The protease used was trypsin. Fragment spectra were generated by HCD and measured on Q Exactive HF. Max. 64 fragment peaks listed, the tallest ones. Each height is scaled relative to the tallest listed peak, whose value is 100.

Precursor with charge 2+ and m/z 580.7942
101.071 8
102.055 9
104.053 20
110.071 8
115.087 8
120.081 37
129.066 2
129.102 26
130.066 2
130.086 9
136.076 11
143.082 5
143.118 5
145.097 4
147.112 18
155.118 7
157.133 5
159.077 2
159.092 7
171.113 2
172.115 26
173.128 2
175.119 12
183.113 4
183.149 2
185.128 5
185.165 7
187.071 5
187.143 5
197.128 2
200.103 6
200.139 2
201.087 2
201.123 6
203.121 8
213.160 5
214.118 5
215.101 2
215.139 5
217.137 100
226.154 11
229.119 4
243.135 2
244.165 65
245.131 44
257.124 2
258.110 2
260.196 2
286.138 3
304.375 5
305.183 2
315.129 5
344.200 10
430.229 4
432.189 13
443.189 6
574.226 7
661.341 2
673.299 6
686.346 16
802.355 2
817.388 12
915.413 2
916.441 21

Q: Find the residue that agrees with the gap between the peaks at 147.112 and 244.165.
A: Here the gap is 97.053, a match for proline (P) with its residue mass of 97.053.

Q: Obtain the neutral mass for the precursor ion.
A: 1159.574 Da, which is the difference m/z − 1.00728 multiplied by 2.

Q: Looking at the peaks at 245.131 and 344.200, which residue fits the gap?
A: A residue mass of 99.068, that of valine (V), matches the observed gap of 99.069.

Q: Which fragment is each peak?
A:
217.137 a2
244.165 y2
245.131 b2
129.102 y1-H2O
104.053 Imm-M
147.112 y1
686.346 y7
817.388 y8
226.154 y2-H2O
344.200 b3
130.086 y1-NH3
101.071 Imm-Q
185.165 int. IV-CO
200.103 int. AQ
315.129 int. QAD
213.160 int. IV
187.071 int. AD
430.229 y4
159.077 int. AD-CO
257.124 int. GAQ
129.066 int. GA

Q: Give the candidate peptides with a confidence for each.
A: MIVMGAQADPK
Probability correct: 0.99

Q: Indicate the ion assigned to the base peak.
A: m/z 217.137 is a2: the first 2 residues (MI), charge 1+, minus CO.

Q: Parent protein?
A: Peridinin-chlorophyll a-binding protein (PCP, A0A2U8YM09), residues 100 to 110 (not unique: other genes encoding it, 1).